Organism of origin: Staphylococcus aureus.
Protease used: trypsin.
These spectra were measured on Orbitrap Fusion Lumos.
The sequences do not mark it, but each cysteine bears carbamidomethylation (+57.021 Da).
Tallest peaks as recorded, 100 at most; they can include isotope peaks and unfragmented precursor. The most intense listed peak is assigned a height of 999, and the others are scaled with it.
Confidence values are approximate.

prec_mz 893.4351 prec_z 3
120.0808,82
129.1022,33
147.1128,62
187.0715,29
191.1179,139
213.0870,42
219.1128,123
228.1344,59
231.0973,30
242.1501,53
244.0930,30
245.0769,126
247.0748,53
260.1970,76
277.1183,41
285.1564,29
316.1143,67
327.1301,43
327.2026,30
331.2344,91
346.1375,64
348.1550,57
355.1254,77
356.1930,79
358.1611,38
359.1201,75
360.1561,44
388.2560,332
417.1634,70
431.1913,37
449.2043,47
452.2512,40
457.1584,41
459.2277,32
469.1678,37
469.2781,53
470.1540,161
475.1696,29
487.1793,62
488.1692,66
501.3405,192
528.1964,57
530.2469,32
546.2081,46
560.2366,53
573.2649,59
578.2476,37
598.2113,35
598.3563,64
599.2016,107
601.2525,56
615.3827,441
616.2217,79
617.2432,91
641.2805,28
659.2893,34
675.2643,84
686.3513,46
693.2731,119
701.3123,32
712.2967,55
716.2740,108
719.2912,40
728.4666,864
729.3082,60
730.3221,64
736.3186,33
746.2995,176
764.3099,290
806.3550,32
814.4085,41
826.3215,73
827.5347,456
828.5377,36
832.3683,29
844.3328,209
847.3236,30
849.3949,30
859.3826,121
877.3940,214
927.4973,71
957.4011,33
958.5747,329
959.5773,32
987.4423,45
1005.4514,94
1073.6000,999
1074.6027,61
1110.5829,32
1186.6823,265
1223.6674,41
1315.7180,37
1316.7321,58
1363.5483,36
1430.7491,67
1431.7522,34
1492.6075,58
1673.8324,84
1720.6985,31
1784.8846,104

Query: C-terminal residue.
K, that is, lysine.

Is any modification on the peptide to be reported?
Yes, list deamidation on N10.

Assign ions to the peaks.
y1 at 147.1128 | y2 at 260.1970 | y3 at 331.2344 | y4 at 388.2560 | y5 at 501.3405 | y6 at 615.3827 | y7 at 728.4666 | y8 at 827.5347 | y9 at 958.5747 | y10 at 1073.6000 | y11 at 1186.6823 | y12 at 1315.7180 | y13 at 1430.7491 | y16 at 1673.8324 | b2 at 219.1128 | b3 at 348.1550 | b4 at 449.2043 | b5 at 578.2476 | b6 at 693.2731 | b7 at 764.3099 | b8 at 877.3940 | b9 at 1005.4514 | b14 at 1492.6075 | y1-H2O at 129.1022 | y6-NH3 at 598.3563 | y17-NH3 at 1784.8846 | b4-H2O at 431.1913 | b5-H2O at 560.2366 | b6-H2O at 675.2643 | b7-H2O at 746.2995 | b8-H2O at 859.3826 | b9-H2O at 987.4423 | a2 at 191.1179 | a7 at 736.3186 | a8 at 849.3949 | internal DA at 187.0715 | internal ET-H2O at 213.0870 | internal IN at 228.1344 | internal ET at 231.0973 | internal IQ at 242.1501 | internal QN[Deamidated] at 244.0930 | internal ED at 245.0769 | internal DM at 247.0748 | internal FE at 277.1183 | internal NIG at 285.1564 | internal EDA at 316.1143 | internal VIN at 327.2026 | internal NIGA at 356.1930 | internal DEI at 358.1611 | internal N[Deamidated]GAD at 359.1201 | internal IDM at 360.1561 | internal TEDA at 417.1634 | internal IDMV at 459.2277 | internal ETED at 475.1696 | imm F at 120.0808 | y8+i at 828.5377 | y9+i at 959.5773 | y10+i at 1074.6027 | y12+i at 1316.7321 | y13+i at 1431.7522

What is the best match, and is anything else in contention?
AFETEDAIQN[Deamidated]GADEIDMVINIGALK (0.95)